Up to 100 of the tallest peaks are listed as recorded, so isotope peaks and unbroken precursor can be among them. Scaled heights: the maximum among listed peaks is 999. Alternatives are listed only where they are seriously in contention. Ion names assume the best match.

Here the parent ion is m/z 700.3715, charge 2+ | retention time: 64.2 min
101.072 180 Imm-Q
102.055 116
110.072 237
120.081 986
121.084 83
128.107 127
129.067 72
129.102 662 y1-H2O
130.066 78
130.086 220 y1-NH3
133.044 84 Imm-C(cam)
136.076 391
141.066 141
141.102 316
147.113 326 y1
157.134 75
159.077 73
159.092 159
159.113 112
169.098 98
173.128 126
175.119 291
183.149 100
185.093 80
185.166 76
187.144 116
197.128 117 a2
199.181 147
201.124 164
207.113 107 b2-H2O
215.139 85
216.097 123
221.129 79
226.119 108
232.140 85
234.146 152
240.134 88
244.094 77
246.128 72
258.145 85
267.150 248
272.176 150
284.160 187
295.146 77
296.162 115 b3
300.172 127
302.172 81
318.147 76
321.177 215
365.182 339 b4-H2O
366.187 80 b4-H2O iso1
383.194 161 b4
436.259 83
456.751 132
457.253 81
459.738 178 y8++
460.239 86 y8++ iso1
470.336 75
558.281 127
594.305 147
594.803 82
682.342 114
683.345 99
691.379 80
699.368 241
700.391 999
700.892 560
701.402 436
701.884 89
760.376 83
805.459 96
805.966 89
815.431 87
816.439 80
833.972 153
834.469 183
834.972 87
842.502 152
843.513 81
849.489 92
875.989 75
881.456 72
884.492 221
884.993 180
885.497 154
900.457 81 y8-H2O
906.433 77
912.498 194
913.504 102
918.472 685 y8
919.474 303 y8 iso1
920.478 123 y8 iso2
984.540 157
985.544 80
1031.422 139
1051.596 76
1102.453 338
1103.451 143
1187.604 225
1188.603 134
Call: (-17.03)-QLASVPSSQLC(+57.02)VK 90%
PTMs: cyclisation to pyroglutamate on the N-terminus and carbamidomethylation on C11; Calculated mass: 1398.7177 Da; Precursor mass error: +7.7 ppm; Explained intensity: 23%; Order taken from the database: Q1-A3, P6-V12

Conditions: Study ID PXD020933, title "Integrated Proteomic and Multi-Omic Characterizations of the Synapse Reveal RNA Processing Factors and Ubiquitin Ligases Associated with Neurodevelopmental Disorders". Organisms in this study: Homo sapiens and Mus musculus. Conditions of this sample: strain: hiPSC-derived induced neurons; material: induced neurons; time: 3 weeks; extract: postsynaptic density fraction. The digestion used trypsin. Mass spectrometer Q Exactive, fragmentation HCD.